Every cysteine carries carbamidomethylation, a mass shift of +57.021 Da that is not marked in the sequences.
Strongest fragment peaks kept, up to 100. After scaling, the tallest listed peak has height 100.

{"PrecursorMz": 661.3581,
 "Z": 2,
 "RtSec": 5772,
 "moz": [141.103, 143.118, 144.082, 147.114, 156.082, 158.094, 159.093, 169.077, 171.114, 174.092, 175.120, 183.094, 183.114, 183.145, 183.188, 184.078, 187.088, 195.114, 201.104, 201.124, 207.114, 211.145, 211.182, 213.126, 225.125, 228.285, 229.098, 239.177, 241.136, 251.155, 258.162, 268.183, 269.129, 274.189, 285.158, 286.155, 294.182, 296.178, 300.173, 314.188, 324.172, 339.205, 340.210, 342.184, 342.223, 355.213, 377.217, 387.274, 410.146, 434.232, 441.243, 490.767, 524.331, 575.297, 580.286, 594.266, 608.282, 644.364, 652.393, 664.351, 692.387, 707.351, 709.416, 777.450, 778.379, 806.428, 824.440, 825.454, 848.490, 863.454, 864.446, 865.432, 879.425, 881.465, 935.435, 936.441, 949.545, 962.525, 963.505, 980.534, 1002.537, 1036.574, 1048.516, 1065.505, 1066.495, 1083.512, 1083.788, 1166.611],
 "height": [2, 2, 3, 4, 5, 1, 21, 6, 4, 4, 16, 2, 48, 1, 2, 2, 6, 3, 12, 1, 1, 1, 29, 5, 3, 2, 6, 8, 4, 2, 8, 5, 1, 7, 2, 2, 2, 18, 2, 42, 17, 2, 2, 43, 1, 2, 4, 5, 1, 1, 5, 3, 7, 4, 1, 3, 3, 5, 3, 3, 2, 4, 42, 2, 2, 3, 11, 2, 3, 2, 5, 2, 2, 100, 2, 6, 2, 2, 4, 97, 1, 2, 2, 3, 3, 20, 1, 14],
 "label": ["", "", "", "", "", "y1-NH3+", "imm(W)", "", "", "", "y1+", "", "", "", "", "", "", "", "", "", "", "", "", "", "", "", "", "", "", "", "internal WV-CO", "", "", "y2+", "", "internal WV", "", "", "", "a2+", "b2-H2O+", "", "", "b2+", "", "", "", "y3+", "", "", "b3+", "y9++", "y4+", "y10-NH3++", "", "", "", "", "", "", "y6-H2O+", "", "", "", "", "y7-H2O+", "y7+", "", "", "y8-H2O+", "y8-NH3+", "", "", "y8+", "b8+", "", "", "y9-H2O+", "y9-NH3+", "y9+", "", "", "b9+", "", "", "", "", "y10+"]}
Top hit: (ac)-LWVGNGEHIVR (confidence 75%)
Precursor neutral mass: 1320.702 Da

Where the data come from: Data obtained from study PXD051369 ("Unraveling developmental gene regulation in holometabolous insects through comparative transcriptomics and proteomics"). Sample origin: Bombyx mori. Developmental time course of the silkworm Bombyx mori covering egg, larval, pupal and adult stages, profiled by paired proteomics and 3' RNA-seq from the same whole-animal samples. Five pooled replicates per timepoint were measured by label-free single-shot proteomics to characterise stage-specific protein dynamics and compare them with transcripts and with Drosophila melanogaster. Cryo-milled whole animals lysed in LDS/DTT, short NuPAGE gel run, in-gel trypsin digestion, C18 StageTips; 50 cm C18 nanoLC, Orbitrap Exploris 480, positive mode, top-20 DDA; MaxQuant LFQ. Experimental condition: material: whole animal; time: egg, freshly laid (white); stage: egg. For digestion, trypsin was used. Measured on Orbitrap Exploris 480 (HCD).